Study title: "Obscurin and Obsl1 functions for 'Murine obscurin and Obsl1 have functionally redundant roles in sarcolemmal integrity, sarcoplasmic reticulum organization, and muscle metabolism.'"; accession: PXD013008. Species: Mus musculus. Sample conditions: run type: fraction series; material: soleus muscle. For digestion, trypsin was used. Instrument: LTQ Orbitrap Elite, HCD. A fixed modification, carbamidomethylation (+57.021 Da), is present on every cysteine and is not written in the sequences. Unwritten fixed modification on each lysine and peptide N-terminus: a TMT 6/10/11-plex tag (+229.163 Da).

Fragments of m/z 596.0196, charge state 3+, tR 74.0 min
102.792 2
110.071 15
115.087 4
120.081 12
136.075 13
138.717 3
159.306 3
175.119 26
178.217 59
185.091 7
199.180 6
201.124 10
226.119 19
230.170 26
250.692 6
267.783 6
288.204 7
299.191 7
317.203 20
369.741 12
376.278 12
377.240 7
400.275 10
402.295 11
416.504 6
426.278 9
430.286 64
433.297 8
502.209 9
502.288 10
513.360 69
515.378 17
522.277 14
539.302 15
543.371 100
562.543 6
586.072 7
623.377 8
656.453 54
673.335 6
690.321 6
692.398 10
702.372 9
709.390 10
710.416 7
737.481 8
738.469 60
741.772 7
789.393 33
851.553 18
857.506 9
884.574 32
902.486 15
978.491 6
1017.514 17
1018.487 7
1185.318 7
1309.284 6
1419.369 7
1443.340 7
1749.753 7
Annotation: 175.119 y1, 288.204 y2, 539.302 y4, 702.372 y5, 789.393 y6, 902.486 y7, 1017.514 y8, 317.203 b1, 430.286 b2, 543.371 b3, 656.453 b4, 884.574 b6, 522.277 y4-NH3, 402.295 a2, 515.378 a3, 201.124 internal LS, 502.209 internal SYNH, 110.071 imm H, 136.075 imm Y, 230.170 tag ion
Sequences that fit:
#1 SLILLDLSYNHLR (confident)
Elemental formula: C79[13C]4H137N20[15N]O22; Monoisotopic mass: 1785.0352 Da; Error: +1.0 ppm; Share of listed intensity explained: 51%; Bond coverage: 11 of 12; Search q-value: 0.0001; Protein match: Fibromodulin (Fmod, P50608); Observed mass: 1785.037 Da; Order not shown by the fragments: N10-H11